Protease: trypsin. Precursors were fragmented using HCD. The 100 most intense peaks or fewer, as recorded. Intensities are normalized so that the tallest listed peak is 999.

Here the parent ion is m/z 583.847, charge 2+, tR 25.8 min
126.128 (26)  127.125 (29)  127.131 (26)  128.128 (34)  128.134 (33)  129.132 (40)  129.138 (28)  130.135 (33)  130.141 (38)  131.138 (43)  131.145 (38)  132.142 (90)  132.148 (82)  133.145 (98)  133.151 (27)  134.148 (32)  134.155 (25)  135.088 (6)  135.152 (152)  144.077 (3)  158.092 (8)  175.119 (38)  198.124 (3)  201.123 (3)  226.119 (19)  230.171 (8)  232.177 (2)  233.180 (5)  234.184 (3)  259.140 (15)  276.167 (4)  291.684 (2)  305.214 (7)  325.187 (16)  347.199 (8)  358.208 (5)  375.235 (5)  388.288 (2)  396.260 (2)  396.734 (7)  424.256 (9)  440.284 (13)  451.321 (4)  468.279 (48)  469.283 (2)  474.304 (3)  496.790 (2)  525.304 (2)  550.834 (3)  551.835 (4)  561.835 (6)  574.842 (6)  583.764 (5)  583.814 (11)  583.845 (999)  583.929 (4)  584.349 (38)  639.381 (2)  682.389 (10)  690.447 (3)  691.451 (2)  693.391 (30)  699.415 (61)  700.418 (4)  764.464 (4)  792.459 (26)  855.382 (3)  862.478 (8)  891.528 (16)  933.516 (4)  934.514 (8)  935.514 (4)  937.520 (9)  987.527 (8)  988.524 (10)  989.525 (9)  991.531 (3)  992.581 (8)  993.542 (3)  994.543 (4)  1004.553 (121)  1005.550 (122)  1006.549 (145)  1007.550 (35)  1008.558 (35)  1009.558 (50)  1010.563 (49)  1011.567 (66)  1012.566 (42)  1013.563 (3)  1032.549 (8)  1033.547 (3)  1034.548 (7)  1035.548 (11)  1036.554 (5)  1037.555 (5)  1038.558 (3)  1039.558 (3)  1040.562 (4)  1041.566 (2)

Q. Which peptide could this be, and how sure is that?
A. (tmtpro)-YPQVVTR
Confidence: high, 99%

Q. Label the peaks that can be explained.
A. 126.128 [tag reporter] | 127.125 [tag reporter] | 127.131 [tag reporter] | 128.128 [tag reporter] | 128.134 [tag reporter] | 129.132 [tag reporter] | 129.138 [tag reporter] | 130.135 [tag reporter] | 130.141 [tag reporter] | 131.138 [tag reporter] | 131.145 [tag reporter] | 132.142 [tag reporter] | 132.148 [tag reporter] | 133.145 [tag reporter] | 133.151 [tag reporter] | 134.148 [tag reporter] | 134.155 [tag reporter] | 135.152 [tag reporter] | 158.092 [y1-NH3] | 175.119 [y1] | 259.140 [y2-NH3] | 276.167 [y2] | 305.214 [intact tag] | 325.187 [int(PQV)] | 358.208 [y3-NH3] | 375.235 [y3] | 424.256 [int(PQVV)] | 440.284 [a1] | 468.279 [b1] | 469.283 [b1 M+1] | 474.304 [y4] | 525.304 [int(PQVVT)] | 574.842 [prec-H2O++] | 583.845 [prec++] | 584.349 [prec++ M+1] | 682.389 [y6-NH3] | 693.391 [b3] | 699.415 [y6] | 700.418 [y6 M+1] | 764.464 [a4] | 792.459 [b4] | 891.528 [b5] | 992.581 [b6]